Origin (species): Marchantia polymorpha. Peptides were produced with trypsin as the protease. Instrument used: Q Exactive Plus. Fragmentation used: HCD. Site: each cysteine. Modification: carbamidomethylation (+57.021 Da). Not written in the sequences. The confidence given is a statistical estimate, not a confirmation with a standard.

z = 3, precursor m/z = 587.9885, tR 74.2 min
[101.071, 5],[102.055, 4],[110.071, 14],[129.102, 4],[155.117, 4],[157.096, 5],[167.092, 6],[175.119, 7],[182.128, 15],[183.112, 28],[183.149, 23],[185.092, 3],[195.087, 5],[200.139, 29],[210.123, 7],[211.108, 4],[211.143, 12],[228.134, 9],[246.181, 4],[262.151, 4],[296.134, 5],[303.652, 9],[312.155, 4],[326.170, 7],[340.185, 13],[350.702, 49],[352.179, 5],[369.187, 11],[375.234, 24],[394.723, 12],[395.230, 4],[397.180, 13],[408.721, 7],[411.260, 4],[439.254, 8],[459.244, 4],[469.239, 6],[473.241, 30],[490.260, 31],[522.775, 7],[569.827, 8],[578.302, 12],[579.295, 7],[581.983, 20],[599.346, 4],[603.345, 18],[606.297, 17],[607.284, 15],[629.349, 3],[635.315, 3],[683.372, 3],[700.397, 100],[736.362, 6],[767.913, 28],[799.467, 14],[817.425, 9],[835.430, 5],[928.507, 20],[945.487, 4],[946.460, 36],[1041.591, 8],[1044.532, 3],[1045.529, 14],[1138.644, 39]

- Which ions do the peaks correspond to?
  101.071 [a1], 102.055 [Imm-E], 110.071 [Imm-H], 167.092 [int(GH-CO)], 175.119 [y1], 183.149 [int(PL-CO)], 195.087 [int(GH)], 200.139 [a2], 210.123 [b2-H2O], 211.108 [b2-NH3], 211.143 [int(PL)], 228.134 [b2], 262.151 [y2], 296.134 [int(TGH)], 303.652 [b6-H2O 2+], 312.155 [b3-NH3], 326.170 [int(EVP)], 340.185 [int(PLE)], 350.702 [y6 2+], 352.179 [b7-H2O 2+], 375.234 [y3], 397.180 [int(TTGH)], 408.721 [b8-H2O 2+], 439.254 [int(PLEV)], 469.239 [b5-H2O], 490.260 [y4], 522.775 [b10-H2O 2+], 569.827 [y10 2+], 581.983 [p-H2O 3+], 603.345 [y5], 606.297 [b6-H2O], 607.284 [b6-NH3], 629.349 [y11-H2O 2+], 683.372 [y6-NH3], 700.397 [y6], 767.913 [y14 2+], 799.467 [y7], 817.425 [b8-NH3], 928.507 [y8], 946.460 [b9-NH3], 1041.591 [y9], 1045.529 [b10-NH3], 1138.644 [y10]

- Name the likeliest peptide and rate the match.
  QVTTGHPLEVPIDISR
Conf.: very strong

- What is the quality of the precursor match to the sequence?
  Calculated m/z 587.9880 implies an error of +0.9 ppm.

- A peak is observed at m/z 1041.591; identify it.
  m/z 1041.591 corresponds to y9, i.e. the last 9 residues (LEVPIDISR), charge 1+.

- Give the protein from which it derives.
  RCC1-like domain-containing protein (AXG93_1765s1010, A0A176VGA7), residues 426 to 441.